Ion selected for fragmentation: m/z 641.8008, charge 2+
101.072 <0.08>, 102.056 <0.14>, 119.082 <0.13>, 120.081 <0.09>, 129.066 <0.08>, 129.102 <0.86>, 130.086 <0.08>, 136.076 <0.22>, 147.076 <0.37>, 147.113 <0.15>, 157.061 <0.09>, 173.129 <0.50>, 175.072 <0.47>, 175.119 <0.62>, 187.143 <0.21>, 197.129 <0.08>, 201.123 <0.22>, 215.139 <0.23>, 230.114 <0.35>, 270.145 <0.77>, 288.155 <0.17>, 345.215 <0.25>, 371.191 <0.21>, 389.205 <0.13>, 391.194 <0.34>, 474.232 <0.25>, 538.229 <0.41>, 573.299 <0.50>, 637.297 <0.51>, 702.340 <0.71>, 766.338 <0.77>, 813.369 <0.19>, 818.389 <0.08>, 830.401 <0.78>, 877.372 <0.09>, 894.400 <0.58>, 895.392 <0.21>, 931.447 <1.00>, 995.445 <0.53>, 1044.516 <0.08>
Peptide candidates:
* SSLTQEVM(+15.99)SER [99%]
Modifications: oxidation on M8
Elemental formula: C50H87N15O22S
Theoretical neutral mass: 1281.5871 Da
Precursor error: -0.0 ppm
Protein match: NAD-specific glutamate dehydrogenase (LMXM_15_1010, E9AQA0)
Residues: 368-378
Observed mass: 1281.587 Da
Order not fixed by the main ion series: S9-E10
Interpreted peaks:
101.072 <0.08> Imm-Q, 102.056 <0.14> Imm-E, 119.082 <0.13> ?, 120.081 <0.09> ?, 129.066 <0.08> ?, 129.102 <0.86> ?, 130.086 <0.08> ?, 136.076 <0.22> ?, 147.076 <0.37> a2, 147.113 <0.15> ?, 157.061 <0.09> b2-H2O, 173.129 <0.50> int. SL-CO, 175.072 <0.47> b2, 175.119 <0.62> y1, 187.143 <0.21> int. LT-CO, 197.129 <0.08> int. LT-H2O, 201.123 <0.22> int. SL, 215.139 <0.23> int. LT, 230.114 <0.35> int. TQ, 270.145 <0.77> b3-H2O, 288.155 <0.17> b3, 345.215 <0.25> ?, 371.191 <0.21> b4-H2O, 389.205 <0.13> b4, 391.194 <0.34> y3, 474.232 <0.25> y4-CH4SO, 538.229 <0.41> y4, 573.299 <0.50> y5-CH4SO, 637.297 <0.51> y5, 702.340 <0.71> y6-CH4SO, 766.338 <0.77> y6, 813.369 <0.19> ?, 818.389 <0.08> ?, 830.401 <0.78> y7-CH4SO, 877.372 <0.09> y7-NH3, 894.400 <0.58> y7, 895.392 <0.21> ?, 931.447 <1.00> y8-CH4SO, 995.445 <0.53> y8, 1044.516 <0.08> ?

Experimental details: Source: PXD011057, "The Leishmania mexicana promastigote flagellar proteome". Species sampled: Leishmania mexicana MHOM/GT/2001/U1103. Sample conditions: run type: fraction series; time: promastigote stage; material: deflagellated cell bodies; extract: detergent-soluble (1% octylglucoside supernatant); fraction: gel slice 3. Enzyme: trypsin. The instrument in this experiment was Q Exactive.